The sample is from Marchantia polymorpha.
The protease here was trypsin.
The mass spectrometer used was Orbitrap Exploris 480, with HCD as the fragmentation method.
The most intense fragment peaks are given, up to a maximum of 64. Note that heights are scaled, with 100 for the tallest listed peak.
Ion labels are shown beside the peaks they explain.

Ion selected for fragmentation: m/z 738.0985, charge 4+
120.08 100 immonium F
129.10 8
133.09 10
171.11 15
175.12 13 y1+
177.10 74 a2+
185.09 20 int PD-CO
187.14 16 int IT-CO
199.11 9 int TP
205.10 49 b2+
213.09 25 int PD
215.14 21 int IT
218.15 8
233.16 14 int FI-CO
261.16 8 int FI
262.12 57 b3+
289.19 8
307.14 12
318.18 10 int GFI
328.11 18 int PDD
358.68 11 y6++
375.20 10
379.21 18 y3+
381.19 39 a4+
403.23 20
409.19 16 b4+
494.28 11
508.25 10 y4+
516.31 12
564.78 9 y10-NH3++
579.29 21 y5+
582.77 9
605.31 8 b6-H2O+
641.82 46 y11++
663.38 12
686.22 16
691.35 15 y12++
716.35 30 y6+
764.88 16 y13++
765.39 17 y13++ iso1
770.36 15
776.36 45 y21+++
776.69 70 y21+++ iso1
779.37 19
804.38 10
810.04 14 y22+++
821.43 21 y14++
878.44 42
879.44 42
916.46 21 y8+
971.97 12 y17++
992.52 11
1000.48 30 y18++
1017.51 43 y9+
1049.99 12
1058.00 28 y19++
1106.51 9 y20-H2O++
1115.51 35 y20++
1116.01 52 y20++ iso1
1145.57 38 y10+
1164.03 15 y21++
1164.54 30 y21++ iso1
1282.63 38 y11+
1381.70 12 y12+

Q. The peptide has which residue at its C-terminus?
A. Arginine (R)

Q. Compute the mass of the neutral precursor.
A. Take the m/z, subtract 1.00728, multiply what remains by 4, and you get 2948.365 Da.

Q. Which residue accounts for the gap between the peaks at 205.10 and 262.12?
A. The residue mass of glycine (G) is 57.02, which matches the gap of 57.02.

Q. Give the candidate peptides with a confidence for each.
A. {"GFGFITPDDGGEDLFVHQTSIHAEGFR": "confident, 99%"}
Apparently also in the isolation window: LGEHNIDVLEGNEQFINAAK/3 at m/z 737.70, with 171.11: b2+ | 218.15: y2+ | 289.19: y3+ | 403.23: y4+ | 516.31: y5+ | 663.38: y6+ | 779.37: b7+ | 878.44: b8+